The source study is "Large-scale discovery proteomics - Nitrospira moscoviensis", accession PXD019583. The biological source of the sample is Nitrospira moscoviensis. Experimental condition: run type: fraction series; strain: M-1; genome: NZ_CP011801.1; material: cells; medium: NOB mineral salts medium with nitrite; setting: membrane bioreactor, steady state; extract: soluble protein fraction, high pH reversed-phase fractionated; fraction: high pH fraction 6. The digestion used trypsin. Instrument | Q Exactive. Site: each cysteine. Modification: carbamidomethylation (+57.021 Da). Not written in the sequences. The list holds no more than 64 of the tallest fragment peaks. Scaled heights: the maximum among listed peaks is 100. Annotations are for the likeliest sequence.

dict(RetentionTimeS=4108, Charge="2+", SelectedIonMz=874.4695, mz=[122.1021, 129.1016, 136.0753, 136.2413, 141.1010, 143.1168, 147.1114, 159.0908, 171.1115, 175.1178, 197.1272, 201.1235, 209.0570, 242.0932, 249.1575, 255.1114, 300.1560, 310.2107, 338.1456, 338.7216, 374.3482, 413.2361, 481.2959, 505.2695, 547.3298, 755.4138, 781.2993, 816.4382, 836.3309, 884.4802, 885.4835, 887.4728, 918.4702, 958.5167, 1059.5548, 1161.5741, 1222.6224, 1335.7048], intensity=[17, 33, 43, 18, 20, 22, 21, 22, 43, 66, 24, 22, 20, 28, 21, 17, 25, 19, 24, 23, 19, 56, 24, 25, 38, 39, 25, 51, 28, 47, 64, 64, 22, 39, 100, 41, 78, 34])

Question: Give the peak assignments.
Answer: 175.1178 is y1 +R, 547.3298 is y4 +MIK, 816.4382 is y7 +GPD, 887.4728 is y8 +A, 958.5167 is y9 +A, 1059.5548 is y10 +T, 1222.6224 is y11 +Y, 1335.7048 is y12 +L, 171.1115 is b2 +IG, 413.2361 is b4 +LE, 143.1168 is a2, 300.1560 is internal GLE, 136.0753 is immonium Y

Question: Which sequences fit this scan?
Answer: IGLELYTAAGPDMIKR
Chance of being right: 99%